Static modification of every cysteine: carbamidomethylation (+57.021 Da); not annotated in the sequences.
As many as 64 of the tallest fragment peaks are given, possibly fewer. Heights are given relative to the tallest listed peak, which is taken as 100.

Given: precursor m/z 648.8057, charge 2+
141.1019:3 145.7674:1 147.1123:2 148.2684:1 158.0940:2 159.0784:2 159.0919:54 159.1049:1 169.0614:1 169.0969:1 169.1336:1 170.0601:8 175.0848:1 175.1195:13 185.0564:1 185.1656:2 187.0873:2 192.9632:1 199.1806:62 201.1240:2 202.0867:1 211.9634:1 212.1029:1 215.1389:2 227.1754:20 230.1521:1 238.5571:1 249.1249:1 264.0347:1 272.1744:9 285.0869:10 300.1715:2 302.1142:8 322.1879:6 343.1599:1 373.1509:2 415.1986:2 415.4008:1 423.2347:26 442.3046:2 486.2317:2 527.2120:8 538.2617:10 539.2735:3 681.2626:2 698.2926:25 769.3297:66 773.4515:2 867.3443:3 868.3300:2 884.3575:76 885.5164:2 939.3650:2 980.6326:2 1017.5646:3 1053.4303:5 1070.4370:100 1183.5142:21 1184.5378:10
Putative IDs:
1) ILWDACDTFR, very strong, 99%
Elemental formula: C58H85N15O17S
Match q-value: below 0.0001
Observed mass: 1295.597 Da
Peak annotations: 158.09 is y1-NH3; 159.09 is immonium W; 175.12 is y1; 199.18 is a2; 227.18 is b2; 249.12 is internal TF; 272.17 is internal LW-CO; 300.17 is internal LW; 302.11 is internal WD; 322.19 is y2; 373.15 is internal WDA; 415.20 is internal LWD; 423.23 is y3; 486.23 is internal LWDA; 527.21 is y8-NH3++; 538.26 is y4; 681.26 is y5-NH3; 698.29 is y5; 769.33 is y6; 884.36 is y7; 1070.44 is y8; 1183.51 is y9

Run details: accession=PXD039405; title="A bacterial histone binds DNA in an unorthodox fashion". Experimental condition: organism: Bdellovibrio bacteriovorus; material: cells; extract: whole cell extract; method: Q Exactive, HCD, 120 min gradient. For digestion, trypsin was used. For these spectra the fragmentation method was HCD.